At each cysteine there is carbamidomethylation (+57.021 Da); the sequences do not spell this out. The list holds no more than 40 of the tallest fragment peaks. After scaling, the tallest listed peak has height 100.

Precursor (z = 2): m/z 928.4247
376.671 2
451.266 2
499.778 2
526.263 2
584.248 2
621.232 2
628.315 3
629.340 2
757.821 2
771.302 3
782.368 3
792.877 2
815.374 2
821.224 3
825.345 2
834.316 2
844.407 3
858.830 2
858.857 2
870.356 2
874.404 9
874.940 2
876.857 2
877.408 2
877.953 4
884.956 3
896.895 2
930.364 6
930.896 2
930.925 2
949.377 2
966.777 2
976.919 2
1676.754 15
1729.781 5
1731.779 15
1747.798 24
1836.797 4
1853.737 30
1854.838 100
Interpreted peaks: [(628.315, "y(8)"), (782.368, "b(7)")]
Top candidate: SELSHVETDTEGGAGPGGR 60%

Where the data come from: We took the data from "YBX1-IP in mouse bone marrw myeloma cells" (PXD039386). The sample was sourced from Mus musculus. Sample details: material: bone marrow myeloma cells; treatment: immunoprecipitation with anti-YBX1 antibody; extract: YBX1 immunoprecipitate, in-gel trypsin digest. Protease for the digest: trypsin. Fragment spectra were generated by CID and measured on Q Exactive HF.